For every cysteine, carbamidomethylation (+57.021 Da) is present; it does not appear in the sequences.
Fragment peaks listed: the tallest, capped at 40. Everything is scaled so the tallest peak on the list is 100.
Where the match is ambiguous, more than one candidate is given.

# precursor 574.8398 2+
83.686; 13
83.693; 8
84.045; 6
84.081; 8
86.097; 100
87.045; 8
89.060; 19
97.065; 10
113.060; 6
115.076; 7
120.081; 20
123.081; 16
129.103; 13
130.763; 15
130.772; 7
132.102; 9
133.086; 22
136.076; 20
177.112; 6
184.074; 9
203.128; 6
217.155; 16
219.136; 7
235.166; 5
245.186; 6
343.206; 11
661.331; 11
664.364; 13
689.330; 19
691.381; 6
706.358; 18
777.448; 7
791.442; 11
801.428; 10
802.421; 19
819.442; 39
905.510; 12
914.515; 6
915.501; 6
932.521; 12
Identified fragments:
  86.097 imm. L/I
  819.442 b7
  136.076 imm. Y
  120.081 imm. F
  689.330 b6-NH3
  802.421 b7-NH3
  706.358 b6
  217.155 y2
  932.521 b8
  791.442 a7
  801.428 b7-H2O
  84.045 imm. Q-NH3
  915.501 b8-NH3
  914.515 b8-H2O
Candidates:
* QLYGPFLLVV (prob. 0.70)
* QLYGPFLIVV (prob. 0.15)
Neutral mass: 1147.665 Da

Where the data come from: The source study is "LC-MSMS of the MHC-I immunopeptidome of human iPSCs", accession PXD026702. The material is from Homo sapiens. Measurement was carried out with no protease digestion. The measurements were made on Q Exactive HF.